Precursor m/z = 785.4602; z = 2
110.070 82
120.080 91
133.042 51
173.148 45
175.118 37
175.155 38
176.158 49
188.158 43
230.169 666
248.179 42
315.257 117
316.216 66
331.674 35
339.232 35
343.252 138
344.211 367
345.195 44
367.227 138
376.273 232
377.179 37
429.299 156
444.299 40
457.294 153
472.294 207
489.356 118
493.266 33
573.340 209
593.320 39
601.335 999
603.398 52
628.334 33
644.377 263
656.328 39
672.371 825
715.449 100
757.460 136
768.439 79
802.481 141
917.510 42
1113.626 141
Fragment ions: 376.273: y1, 489.356: y2, 715.449: y4, 802.481: y5, 917.510: y6, 1113.626: y8, 344.211: b1, 457.294: b2, 768.439: b5, 316.216: a1, 429.299: a2, 230.169: whole tag
Call: (tmt)-NIPVDSPELK(tmt)
Confidence in the match: very strong, 99%
Alternatives: -
Modified residues: a TMT 6/10/11-plex tag on the N-terminus and a TMT 6/10/11-plex tag on K10
Formula: C65[13C]8H122N14[15N]2O21
Share of listed intensity explained: 37%
Bond coverage: 7 of 9
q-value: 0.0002
Order not fixed by the main ion series: P3-V4, P7-E8

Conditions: Digestion enzyme: trypsin. Fragmented by HCD.